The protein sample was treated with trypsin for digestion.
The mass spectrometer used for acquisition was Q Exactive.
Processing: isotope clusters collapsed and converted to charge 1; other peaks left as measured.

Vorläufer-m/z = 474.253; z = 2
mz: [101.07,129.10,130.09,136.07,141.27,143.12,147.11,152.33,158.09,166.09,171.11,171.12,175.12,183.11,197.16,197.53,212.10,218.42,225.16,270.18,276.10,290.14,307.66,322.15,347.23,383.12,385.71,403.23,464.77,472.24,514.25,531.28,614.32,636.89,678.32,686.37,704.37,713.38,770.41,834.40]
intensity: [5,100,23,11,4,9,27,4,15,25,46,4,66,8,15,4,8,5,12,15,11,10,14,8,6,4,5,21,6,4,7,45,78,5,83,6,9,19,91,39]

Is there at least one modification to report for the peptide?
Yes. What should be reported: oxidation on M4.

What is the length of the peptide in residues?
It contains 8 residues.

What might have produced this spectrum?
LGVM[+15.9949]QLDR (confident)

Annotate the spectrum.
101.07 [immonium Q], 143.12 [a_2], 158.09 [y_1-NH3], 171.11 [b_2], 175.12 [y_1], 270.18 [b_3], 276.10 [internal M[+15.9949]Q], 290.14 [y_2], 403.23 [y_3], 514.25 [y_4-NH3], 531.28 [y_4], 614.32 [y_5-CH4SO], 678.32 [y_5], 770.41 [y_7-CH4SO], 834.40 [y_7]

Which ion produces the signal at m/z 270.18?
The annotation at m/z 270.18 is b_3, which stands for the first 3 residues (LGV), charge 1+.

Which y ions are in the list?
y1, y2, y3, y4, y5 and y7.

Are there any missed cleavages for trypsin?
No, none.

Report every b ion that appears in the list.
b2 and b3.